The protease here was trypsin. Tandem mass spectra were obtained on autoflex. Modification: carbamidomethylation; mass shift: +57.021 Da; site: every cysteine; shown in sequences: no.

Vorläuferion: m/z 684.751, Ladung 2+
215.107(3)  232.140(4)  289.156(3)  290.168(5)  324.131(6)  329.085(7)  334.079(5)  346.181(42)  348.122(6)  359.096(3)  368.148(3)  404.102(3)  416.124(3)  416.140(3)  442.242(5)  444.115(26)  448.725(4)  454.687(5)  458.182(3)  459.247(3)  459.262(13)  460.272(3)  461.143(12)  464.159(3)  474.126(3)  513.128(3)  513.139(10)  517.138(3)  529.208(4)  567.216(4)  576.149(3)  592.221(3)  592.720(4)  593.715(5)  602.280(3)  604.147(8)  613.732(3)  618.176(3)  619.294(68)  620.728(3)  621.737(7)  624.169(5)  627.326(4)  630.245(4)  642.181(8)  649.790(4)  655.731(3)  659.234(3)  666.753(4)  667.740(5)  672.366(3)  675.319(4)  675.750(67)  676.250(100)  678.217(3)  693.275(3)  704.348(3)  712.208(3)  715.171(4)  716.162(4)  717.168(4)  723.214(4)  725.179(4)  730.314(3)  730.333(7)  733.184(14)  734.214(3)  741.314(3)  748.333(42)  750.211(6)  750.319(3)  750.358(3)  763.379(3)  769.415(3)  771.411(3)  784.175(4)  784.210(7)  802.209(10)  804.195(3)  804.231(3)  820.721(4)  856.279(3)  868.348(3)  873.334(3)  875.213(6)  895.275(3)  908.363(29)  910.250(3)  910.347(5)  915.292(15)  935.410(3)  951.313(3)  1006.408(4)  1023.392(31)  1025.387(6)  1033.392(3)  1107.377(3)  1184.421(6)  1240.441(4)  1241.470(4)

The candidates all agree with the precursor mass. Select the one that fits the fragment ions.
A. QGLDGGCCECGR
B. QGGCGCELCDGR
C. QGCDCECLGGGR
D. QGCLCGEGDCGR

Choice C (QGCDCECLGGGR). b and y ions with a match: 4 for A, 4 for B, 15 for C and 7 for D.

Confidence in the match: secure, 99%
Marked peaks: 232.140 y2 | 289.156 y3 | 346.181 y4 | 459.262 y5 | 619.294 y6 | 748.333 y7 | 908.363 y8 | 454.687 y8^2 | 1023.392 y9 | 592.221 y10^2 | 1240.441 y11 | 620.728 y11^2 | 461.143 b4 | 750.211 b6 | 910.250 b7 | 442.242 y5-17 | 730.333 y7-18 | 329.085 b3-17 | 444.115 b4-17 | 604.147 b5-17 | 733.184 b6-17 | 675.750 p-18^2 | 676.250 p-17^2 | 592.720 y10^2 M+1